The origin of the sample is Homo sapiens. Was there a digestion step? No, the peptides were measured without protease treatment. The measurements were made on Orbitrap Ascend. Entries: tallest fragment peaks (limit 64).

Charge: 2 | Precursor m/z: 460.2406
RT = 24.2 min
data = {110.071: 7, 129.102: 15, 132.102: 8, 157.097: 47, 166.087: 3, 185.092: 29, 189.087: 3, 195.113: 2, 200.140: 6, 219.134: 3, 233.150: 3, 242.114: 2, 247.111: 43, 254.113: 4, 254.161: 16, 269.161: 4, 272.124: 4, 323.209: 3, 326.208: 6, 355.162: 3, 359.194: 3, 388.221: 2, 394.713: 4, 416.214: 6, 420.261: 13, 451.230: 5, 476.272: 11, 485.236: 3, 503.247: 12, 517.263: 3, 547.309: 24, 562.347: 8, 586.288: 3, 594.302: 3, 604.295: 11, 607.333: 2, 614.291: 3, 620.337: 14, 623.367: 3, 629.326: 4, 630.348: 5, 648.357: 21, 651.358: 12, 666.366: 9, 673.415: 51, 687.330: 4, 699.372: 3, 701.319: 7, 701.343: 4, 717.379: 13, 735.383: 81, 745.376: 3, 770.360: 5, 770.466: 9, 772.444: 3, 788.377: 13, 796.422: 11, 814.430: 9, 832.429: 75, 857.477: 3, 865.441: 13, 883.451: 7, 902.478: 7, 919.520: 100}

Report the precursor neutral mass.
Mass (neutral) 918.467 Da, computed as (m/z − 1.00728) × 2.

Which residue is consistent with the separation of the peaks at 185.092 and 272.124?
The gap equals 87.032 and corresponds to serine (S), which has a residue mass of 87.032.

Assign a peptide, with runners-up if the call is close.
SPSTAKDTL (very high, 99%)

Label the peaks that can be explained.
132.10 [y1]; 157.10 [a2]; 185.09 [b2]; 189.09 [ST internal]; 200.14 [AK internal]; 233.15 [y2]; 254.11 [b3-H2O]; 272.12 [b3]; 355.16 [b4-H2O]; 359.19 [y7-H2O++]; 388.22 [STAK internal]; 416.21 [TAKD internal]; 451.23 [precursor-H2O++]; 476.27 [y4]; 547.31 [y5]; 630.35 [y6-H2O]; 648.36 [y6]; 687.33 [b7]; 717.38 [y7-H2O]; 735.38 [y7]; 788.38 [b8]; 814.43 [y8-H2O]

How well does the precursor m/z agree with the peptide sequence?
Using the theoretical m/z of 460.2402, one obtains an error of +0.9 ppm.